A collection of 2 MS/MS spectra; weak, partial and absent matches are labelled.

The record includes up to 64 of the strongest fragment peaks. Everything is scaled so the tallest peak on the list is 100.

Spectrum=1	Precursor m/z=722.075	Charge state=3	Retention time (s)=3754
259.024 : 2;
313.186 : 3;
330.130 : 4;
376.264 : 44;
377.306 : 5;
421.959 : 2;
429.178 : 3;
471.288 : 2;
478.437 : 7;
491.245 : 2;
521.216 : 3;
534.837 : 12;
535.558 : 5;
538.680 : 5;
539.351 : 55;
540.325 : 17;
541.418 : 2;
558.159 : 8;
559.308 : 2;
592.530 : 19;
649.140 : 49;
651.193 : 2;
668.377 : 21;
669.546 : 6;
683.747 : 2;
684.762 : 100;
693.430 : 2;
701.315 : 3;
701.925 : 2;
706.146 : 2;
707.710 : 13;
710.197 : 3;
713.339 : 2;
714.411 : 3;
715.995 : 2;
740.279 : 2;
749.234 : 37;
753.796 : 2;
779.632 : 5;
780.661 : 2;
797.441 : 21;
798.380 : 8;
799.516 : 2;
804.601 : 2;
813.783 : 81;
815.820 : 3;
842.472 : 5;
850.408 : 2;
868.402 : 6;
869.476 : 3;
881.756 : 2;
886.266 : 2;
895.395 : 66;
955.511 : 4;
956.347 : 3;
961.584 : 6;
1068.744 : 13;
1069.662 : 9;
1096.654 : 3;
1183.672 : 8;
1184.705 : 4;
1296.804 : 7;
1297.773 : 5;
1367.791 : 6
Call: (+229.16)-LQGWQLIDLAEEYK(+229.16) (prob. 0.99)
Calculated mass: 2163.1982 Da | Bonds covered: 7 of 13
Marked peaks: [(376.264, "y1"), (539.351, "y2"), (668.377, "y3"), (797.441, "y4"), (714.411, "b4"), (842.472, "b5"), (1183.672, "b8"), (1367.791, "b10"), (330.130, "AEE internal")]

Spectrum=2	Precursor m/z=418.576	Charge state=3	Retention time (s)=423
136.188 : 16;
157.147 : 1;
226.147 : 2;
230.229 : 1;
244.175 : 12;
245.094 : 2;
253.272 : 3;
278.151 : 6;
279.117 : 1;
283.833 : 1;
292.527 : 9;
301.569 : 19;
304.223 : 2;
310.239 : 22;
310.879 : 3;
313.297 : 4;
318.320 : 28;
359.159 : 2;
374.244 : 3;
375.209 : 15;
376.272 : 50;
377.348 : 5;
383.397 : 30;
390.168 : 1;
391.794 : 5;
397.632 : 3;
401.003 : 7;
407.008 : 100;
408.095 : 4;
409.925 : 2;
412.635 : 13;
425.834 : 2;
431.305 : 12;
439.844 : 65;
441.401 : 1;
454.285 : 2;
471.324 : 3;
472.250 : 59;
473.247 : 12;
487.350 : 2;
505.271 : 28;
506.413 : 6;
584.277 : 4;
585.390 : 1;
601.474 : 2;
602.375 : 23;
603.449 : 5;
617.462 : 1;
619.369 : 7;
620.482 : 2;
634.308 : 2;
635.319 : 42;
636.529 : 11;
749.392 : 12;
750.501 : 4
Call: (+229.16)-STSFPEK(+229.16) (prob. 0.55); else anything else (prob. 0.45)
Marked peaks: [(376.272, "y1"), (602.375, "y3"), (375.209, "y4^2"), (505.271, "b3"), (749.392, "b5"), (634.308, "b4-H2O")]

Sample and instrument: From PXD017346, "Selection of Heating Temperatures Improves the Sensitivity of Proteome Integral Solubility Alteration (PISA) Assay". The analysed material came from Homo sapiens. Lysates reduced (TCEP), alkylated (iodoacetamide), SP3 on-bead Lys-C/trypsin digestion, TMT labelling, pooling, high-pH reversed-phase fractionation into 24 fractions; LC-MS/MS with FAIMS on Orbitrap Fusion. Protease used: trypsin. Spectra from Orbitrap Fusion, fragmentation method CID.